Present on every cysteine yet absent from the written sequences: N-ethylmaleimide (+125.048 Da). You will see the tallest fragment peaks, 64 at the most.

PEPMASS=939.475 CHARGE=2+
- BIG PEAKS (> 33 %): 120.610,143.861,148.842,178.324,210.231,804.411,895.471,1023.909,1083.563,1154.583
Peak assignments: 1154.583 y11 | 895.471 y8 | 1083.563 y10 | 804.411 y15++
Match: VNGPNELASTPTSQLHGR
Est. probability: 60%

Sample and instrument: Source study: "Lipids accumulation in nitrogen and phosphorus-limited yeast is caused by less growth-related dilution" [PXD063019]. Species listed for the study: Yarrowia lipolytica and Rhodotorula toruloides. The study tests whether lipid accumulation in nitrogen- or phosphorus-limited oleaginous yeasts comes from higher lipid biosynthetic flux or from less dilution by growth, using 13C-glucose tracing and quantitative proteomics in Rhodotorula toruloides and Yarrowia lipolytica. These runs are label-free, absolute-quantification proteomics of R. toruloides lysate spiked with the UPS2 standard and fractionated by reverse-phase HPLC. Conditions of this sample: strain: IFO0880; material: cells; method: label-free data-dependent acquisition, Orbitrap Fusion Lumos. Proteolysis: trypsin. For these spectra the fragmentation method was HCD.